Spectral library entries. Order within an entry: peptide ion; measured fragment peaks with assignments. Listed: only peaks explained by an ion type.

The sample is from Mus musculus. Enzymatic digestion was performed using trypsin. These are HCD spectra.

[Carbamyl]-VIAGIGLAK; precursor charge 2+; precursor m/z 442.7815
115.09 72 a1
129.10 15 y1-18
130.09 7 y1-17
143.08 55 b1
147.11 11 y1
200.14 3 y2-18
218.15 16 y2
228.13 8 internal-GIG
228.17 3 a2
242.15 7 internal-IAG
256.17 29 b2
299.17 18 internal-AGIG
313.22 7 y3-18
327.20 3 b3
331.23 6 y3
341.22 3 internal-GIGL
388.26 26 y4
501.34 7 y5
558.36 51 y6
629.40 100 y7
742.48 38 y8
Match probability: 85%

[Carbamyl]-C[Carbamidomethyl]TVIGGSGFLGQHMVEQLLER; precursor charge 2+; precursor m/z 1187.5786
175.12 25 y1
176.05 7 a1
204.04 23 b1
287.08 60 b2-18
304.16 14 y2
305.09 63 b2
376.17 11 a3
386.15 100 b3-18
404.16 88 b3
417.25 18 y3
517.24 26 b4
530.33 12 y4
574.27 8 b5
631.29 8 b6
658.39 23 y5
726.88 5 y12(2+)
757.33 7 b8-18
787.43 34 y6
828.93 7 y14(2+)
872.45 5 y15(2+)
872.95 8 y15(2+) M+1
886.50 31 y7
900.96 8 y16(2+)
901.46 13 y16(2+) M+1
920.96 5 y17-17(2+)
929.47 26 y17(2+)
986.01 24 y18(2+)
1017.54 33 y8
1086.07 7 y20(2+)
1086.58 11 y20(2+) M+1
1154.60 48 y9
1179.07 13 p-17(2+)
1179.57 27 p-17(2+) M+1
1282.65 11 y10
1339.68 69 y11
1357.64 5 b13
1452.76 27 y12
1599.83 8 y13
1656.86 21 y14
1743.88 8 y15
1800.91 11 y16
1801.91 17 y16 M+1
1840.90 7 y17-17
1857.93 70 y17
1971.02 21 y18
1972.02 28 y18 M+1
Match probability: 90%

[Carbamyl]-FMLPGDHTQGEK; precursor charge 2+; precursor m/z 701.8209
104.05 18 immonium M
110.07 4 immonium H
120.08 31 immonium F
129.10 5 y1-18
130.09 4 y1-17
147.11 5 y1
163.09 26 a1
191.08 73 b1
294.13 10 a2
322.12 44 b2
333.18 3 y3
407.17 5 internal-PGDH
435.21 3 b3
461.24 5 y4
475.72 3 y9-18(2+)
484.73 30 y9(2+)
508.22 3 internal-PGDHT
541.27 4 y10(2+)
562.28 8 y5
636.27 5 internal-PGDHTQ
699.34 12 y6
814.37 3 y7
871.39 10 y8
950.43 16 y9-18
968.44 100 y9
1081.53 9 y10
Match probability: 90%